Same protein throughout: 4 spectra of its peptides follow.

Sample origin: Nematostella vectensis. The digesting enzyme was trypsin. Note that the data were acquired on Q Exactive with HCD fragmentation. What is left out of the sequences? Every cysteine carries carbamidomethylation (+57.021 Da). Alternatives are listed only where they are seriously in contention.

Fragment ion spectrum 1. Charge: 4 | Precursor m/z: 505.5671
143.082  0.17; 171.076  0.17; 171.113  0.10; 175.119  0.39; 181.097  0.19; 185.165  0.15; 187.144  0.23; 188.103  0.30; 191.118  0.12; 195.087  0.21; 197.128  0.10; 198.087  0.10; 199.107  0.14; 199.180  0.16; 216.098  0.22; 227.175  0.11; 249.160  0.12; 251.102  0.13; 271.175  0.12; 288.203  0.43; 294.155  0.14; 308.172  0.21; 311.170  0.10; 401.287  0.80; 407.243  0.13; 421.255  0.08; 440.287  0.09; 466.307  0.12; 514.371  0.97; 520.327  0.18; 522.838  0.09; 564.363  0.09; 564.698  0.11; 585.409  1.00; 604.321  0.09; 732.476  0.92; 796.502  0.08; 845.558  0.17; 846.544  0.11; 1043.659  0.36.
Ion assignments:
PT-CO internal 171.113
y1 175.119
PT-H2O internal 181.097
a2 188.103
GH internal 195.087
b2-H2O 198.087
PT internal 199.107
IL-CO internal 199.180
b2 216.098
IL internal 227.175
y2-NH3 271.175
y2 288.203
VGH internal 294.155
GHI internal 308.172
b3-H2O 311.170
y3 401.287
IVGH internal 407.243
GHIL internal 421.255
LKPT internal 440.287
y4 514.371
y15 3+ 564.363
y15 3+ M+1 564.698
y5 585.409
b6-H2O 604.321
y6 732.476
y14 2+ 796.502
y7 845.558
y9 1043.659
Ranked matches:
1. NTIVGHILKPTIFALLLR: near certain, 99%

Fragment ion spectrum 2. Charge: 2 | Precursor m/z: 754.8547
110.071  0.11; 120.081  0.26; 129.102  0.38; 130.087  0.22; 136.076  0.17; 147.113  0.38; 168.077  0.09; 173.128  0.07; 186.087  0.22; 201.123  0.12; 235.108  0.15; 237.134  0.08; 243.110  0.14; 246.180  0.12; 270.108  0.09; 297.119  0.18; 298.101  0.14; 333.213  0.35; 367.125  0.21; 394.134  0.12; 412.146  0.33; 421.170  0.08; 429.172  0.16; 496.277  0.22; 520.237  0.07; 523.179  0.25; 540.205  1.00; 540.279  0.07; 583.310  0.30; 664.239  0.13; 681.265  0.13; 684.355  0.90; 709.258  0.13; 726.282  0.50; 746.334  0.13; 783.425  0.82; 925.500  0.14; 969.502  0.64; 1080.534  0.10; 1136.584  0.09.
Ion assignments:
y1-H2O 129.102
y1-NH3 130.087
imm(Y) 136.076
y1 147.113
VT-CO internal 173.128
AN internal 186.087
VT internal 201.123
NQ internal 243.110
y2 246.180
a3 270.108
b3 298.101
y3 333.213
b4-H2O 394.134
b4 412.146
DANQ internal 429.172
y4 496.277
b5-NH3 523.179
b5 540.205
y9-H2O 2+ 540.279
y5 583.310
y6 684.355
b6-NH3 709.258
b6 726.282
precursor-NH3 2+ 746.334
y7 783.425
y8 969.502
y9-NH3 1080.534
Ranked matches:
1. (-17.03)-QDANQWVTSYSVK: near certain, 99%

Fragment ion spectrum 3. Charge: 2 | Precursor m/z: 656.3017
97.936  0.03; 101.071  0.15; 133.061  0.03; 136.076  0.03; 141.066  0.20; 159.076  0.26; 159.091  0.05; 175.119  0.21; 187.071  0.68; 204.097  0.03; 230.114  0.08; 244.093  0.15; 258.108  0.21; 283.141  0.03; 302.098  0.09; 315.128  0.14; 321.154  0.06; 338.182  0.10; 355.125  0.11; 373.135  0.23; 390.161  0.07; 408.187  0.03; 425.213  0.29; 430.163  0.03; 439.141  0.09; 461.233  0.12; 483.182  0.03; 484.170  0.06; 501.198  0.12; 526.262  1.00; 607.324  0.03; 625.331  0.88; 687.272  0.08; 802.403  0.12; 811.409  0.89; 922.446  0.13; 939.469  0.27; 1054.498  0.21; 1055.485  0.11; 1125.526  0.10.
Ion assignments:
imm(Q) 101.071
imm(Y) 136.076
a2 159.076
imm(W) 159.091
y1 175.119
b2 187.071
a3 230.114
DQ internal 244.093
b3 258.108
DAD internal 302.098
ADQ internal 315.128
y2-NH3 321.154
y2 338.182
b4-H2O 355.125
b4 373.135
y3-NH3 408.187
y3 425.213
y7-H2O 2+ 461.233
b5-H2O 483.182
b5-NH3 484.170
b5 501.198
y4 526.262
y5-H2O 607.324
y5 625.331
b6 687.272
y6 811.409
y7-NH3 922.446
y7 939.469
y8 1054.498
y9 1125.526
Ranked matches:
1. ADADQWVTSYR: near certain, 99%

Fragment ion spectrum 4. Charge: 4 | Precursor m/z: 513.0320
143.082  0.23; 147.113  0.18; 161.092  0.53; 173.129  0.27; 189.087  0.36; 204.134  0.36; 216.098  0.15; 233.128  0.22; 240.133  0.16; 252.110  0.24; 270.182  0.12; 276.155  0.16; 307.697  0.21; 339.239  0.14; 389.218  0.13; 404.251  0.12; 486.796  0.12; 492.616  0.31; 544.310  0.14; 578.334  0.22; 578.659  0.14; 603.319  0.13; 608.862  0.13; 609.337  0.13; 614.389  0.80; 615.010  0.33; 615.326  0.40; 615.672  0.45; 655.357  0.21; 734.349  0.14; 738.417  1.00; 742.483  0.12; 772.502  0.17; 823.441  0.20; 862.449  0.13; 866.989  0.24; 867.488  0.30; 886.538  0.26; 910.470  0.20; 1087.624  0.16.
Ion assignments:
y1 147.113
a2 161.092
b2 189.087
SQ internal 216.098
y2 276.155
y5 2+ 307.697
KPL internal 339.239
PYK internal 389.218
y3 404.251
y8 2+ 486.796
y12 3+ 492.616
y9 2+ 544.310
y15 3+ 578.334
PYKDV internal 603.319
y5 614.389
y12 2+ 738.417
y6 742.483
b15 2+ 823.441
y15 2+ 866.989
y15 2+ M+1 867.488
y9 1087.624
Ranked matches:
1. TSQGSLPYKDVMKPLKEK: near certain, 99%

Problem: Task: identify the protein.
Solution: Uncharacterized protein (NEMVEDRAFT_v1g247592, A7SV43).

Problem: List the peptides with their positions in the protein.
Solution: ADADQWVTSYR (98-108), NTIVGHILKPTIFALLLR (764-781), QDANQWVTSYSVK (1044-1056), TSQGSLPYKDVMKPLKEK (1249-1266).

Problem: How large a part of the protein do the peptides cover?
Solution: 5% coverage, from 60 of 1323 residues.